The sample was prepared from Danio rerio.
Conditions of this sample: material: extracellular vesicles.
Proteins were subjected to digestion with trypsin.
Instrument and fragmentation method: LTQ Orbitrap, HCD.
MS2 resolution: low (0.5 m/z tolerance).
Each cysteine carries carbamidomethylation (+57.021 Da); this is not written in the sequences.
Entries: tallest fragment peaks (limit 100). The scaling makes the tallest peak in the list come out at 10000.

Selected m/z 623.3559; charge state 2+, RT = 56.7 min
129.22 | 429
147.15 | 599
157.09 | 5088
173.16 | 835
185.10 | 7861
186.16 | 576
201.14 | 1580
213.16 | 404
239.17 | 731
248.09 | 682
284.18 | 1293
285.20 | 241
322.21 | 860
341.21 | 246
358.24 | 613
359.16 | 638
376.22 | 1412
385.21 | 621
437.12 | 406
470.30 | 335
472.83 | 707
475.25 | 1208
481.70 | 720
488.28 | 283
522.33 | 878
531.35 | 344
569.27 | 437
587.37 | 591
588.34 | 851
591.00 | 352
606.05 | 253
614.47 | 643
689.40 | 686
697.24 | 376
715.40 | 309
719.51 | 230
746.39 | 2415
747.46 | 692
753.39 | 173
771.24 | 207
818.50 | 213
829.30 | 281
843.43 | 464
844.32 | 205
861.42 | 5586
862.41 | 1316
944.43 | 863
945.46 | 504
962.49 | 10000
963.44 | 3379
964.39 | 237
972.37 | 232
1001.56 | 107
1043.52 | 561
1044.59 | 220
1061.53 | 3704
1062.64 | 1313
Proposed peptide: ALVTN[Deamidated]GTLVQTK
Probability: 98%
Monoisotopic mass: 1244.6976 Da
Precursor mass error: -0.3 ppm
Matched intensity: 82%
Cleavages seen: 10 of 11
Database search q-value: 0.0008
Residues whose order the peaks leave open: A1-L2
Fragment assignments:
147.15: y1
157.09: a2
185.10: b2
248.09: y2
284.18: b3
358.24: y3-H2O
359.16: y3-NH3
376.22: y3
385.21: b4
475.25: y4
481.70: y9 2+
522.33: y10-H2O 2+
531.35: y10 2+
588.34: y5
614.47: precursor-H2O 2+
689.40: y6
746.39: y7
747.46: y7 iso1
753.39: b8-H2O
843.43: y8-H2O
861.42: y8
862.41: y8 iso1
944.43: y9-H2O
962.49: y9
963.44: y9 iso1
1043.52: y10-H2O
1061.53: y10
1062.64: y10 iso1